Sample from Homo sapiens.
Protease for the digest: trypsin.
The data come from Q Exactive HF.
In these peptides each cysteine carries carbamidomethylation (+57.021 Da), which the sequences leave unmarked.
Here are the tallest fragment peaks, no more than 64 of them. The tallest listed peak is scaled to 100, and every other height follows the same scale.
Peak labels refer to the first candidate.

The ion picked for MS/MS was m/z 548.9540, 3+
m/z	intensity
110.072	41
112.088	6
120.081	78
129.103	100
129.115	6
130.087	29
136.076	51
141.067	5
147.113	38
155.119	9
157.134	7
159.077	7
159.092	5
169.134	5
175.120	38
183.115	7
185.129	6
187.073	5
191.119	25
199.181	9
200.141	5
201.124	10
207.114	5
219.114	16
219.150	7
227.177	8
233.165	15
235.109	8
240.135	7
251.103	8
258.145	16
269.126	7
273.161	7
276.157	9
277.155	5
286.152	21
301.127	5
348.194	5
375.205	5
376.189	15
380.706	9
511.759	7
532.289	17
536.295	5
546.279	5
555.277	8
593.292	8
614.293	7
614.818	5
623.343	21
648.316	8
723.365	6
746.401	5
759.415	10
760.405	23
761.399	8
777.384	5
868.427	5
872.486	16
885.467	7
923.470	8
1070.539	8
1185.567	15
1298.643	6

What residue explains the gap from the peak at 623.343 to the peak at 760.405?
A gap of 137.062 fits histidine (H), residue mass 137.059.

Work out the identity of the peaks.
147.113 -> y1, 276.157 -> y2, 623.343 -> y5, 760.405 -> y6, 380.706 -> y6 2+, 923.470 -> y7, 1070.539 -> y8, 1185.567 -> y9, 593.292 -> y9 2+, 1298.643 -> y10, 723.365 -> y11 2+, 200.141 -> b2, 885.467 -> b7, 511.759 -> b8 2+, 555.277 -> b9 2+, 129.103 -> y1-H2O, 130.087 -> y1-NH3, 258.145 -> y2-H2O, 183.115 -> b2-NH3, 868.427 -> b7-NH3, 546.279 -> b9-H2O 2+, 191.119 -> AF-CO internal, 207.114 -> SF-CO internal, 219.114 -> AF internal, 235.109 -> SF internal, 348.194 -> SFL internal, 376.189 -> FLD internal, 110.072 -> Imm-H, 120.081 -> Imm-F, 136.076 -> Imm-Y

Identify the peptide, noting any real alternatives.
KAFLDFYHSFLEK (99%)

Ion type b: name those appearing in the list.
b2, b7, b8 and b9.

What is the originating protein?
Rho guanine nucleotide exchange factor 1 (ARHGEF1, Q92888), residues 94 to 106.

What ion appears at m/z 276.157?
The peak at m/z 276.157 belongs to y2, i.e. the last 2 residues (EK), charge 1+.